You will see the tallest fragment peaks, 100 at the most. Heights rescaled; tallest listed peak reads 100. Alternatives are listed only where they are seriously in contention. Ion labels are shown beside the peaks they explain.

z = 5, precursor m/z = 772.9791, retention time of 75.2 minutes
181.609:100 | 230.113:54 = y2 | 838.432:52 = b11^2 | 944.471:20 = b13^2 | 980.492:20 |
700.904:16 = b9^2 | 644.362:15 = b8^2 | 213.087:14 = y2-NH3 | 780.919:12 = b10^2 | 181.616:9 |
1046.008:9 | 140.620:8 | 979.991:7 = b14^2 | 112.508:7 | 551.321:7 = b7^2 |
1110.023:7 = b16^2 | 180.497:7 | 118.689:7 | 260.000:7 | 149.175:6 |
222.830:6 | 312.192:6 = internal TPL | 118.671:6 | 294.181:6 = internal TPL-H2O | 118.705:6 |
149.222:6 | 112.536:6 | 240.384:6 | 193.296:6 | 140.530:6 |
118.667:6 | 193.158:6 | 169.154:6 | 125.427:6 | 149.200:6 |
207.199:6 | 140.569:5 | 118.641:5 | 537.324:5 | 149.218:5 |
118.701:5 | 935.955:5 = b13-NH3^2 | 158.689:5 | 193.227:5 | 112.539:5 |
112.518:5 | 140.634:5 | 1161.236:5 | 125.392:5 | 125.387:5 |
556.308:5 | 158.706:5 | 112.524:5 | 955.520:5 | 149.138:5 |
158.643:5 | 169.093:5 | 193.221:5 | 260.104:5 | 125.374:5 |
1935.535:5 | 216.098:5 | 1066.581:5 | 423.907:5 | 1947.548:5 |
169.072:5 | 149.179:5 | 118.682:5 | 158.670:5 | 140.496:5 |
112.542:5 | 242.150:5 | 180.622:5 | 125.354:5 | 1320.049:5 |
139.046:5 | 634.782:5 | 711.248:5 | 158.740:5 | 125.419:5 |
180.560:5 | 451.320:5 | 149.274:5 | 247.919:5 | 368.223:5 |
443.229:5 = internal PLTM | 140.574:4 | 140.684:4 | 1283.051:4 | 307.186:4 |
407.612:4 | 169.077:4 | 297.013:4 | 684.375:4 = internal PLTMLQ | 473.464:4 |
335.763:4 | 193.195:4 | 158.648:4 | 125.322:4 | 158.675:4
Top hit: [+304.2071]-QTRPVQSWLC[+57.0215]DPDAMEQGETPLTMLQSQVPN (probable)
Calculated monoisotopic mass: 3859.8504 Da
Explained intensity: 30%
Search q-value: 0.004
Protein match: Cullin-associated NEDD8-dissociated protein 1 (CAND1, Q86VP6)
Residues: 404-434
Taxon: Homo sapiens
Measured neutral mass: 3859.859 Da
Peptide ends: one end was not made by the enzyme

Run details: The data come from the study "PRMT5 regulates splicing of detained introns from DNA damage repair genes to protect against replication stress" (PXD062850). Taxon: Homo sapiens. The sample: material: Merkel cell carcinoma cells. Protein cleavage by trypsin. Acquired on Orbitrap Eclipse with HCD.